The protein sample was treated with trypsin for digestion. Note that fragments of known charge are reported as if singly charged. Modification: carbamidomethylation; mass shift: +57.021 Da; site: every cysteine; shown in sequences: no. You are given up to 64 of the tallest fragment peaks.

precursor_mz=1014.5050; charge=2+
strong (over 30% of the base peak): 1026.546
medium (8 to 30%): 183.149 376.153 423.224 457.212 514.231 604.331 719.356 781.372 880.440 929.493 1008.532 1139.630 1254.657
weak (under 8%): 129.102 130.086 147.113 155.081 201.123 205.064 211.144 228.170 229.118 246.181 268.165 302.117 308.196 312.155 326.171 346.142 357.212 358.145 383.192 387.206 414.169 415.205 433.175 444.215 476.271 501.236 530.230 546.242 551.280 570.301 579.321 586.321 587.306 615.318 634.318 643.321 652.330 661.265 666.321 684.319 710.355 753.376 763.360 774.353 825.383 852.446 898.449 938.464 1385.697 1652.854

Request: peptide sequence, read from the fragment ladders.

Taking the precursor at m/z 1014.5050 with its charge of 2+, we get a neutral mass of 2026.995 Da.

From a start of water plus a proton (19.018), the y ions read from the C-terminal end:
y1 147.113: +128.095 = K
y2 246.181: +99.068 = V
y4 476.271: +230.090 = a gap, perhaps E + T, or M + V
y5 604.331: +128.060 = Q
y6 719.356: +115.025 = D
y8 929.493: +210.137 = a gap, perhaps L/I + P
y9 1026.546: +97.053 = P
y10 1139.630: +113.084 = L/I
y11 1254.657: +115.027 = D
y12 1385.697: +131.040 = M
y(n) 1652.854: +267.157 = a gap, not read here
Beyond the last y ion, up to the whole peptide (MH+): 375.15 = a gap, not read here

Take a proton (1.007) as the start and read the b series from the N-terminus:
b2 229.118: +228.111 = a gap, perhaps D + L/I, or E + V, or M + P
b3 376.153: +147.035 = M(+15.99)
b4 433.175: +57.022 = G
b5 530.230: +97.055 = P
b7 774.353: +244.123 = a gap, perhaps F + P, or L/I + M

Given the precursor mass, the b ion at 530.230 and the y ion at 1385.697 break bonds that are 113.08 apart: L/I

Partial sequence: {228.111}M[+15.9949]GPLMDLP{210.137}DQ{230.090}VK. L = Leu or Ile.

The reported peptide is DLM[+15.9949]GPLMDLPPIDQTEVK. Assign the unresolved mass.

DL weighs 228.111, for the gap of 228.111.
PI weighs 210.137, for the gap of 210.137.
TE weighs 230.090, for the gap of 230.090.
Its calculated mass is 2026.996 Da, and the precursor gives 2026.995.

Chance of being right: 99%
Fragment annotation: y1-H2O+ (129.102); y1-NH3+ (130.086); y1+ (147.113); int GP (155.081); int PL-CO (183.149); a2+ (201.123); int M[+15.9949]G (205.064); int PL (211.144); y2-H2O+ (228.170); b2+ (229.118); y2+ (246.181); int GPL (268.165); int M[+15.9949]GP (302.117); int LPP (308.196); b3-CH4SO+ (312.155); int DLP (326.171); y3-H2O+ (357.212); b3-H2O+ (358.145); b3+ (376.153); int DLPP (423.224); b4+ (433.175); int PLMD (457.212); y4+ (476.271); b5+ (530.230); int PPIDQ (551.280); y5-H2O+ (586.321); y5-NH3+ (587.306); y5+ (604.331); int PPIDQT (652.330); int PIDQTE (684.319); b7-CH4SO+ (710.355); y6+ (719.356); b7+ (774.353); b8-CH4SO+ (825.383); y8+ (929.493); b9-CH4SO+ (938.464); y9-H2O+ (1008.532); y9+ (1026.546); y10+ (1139.630); y11+ (1254.657); y12+ (1385.697); y15+ (1652.854)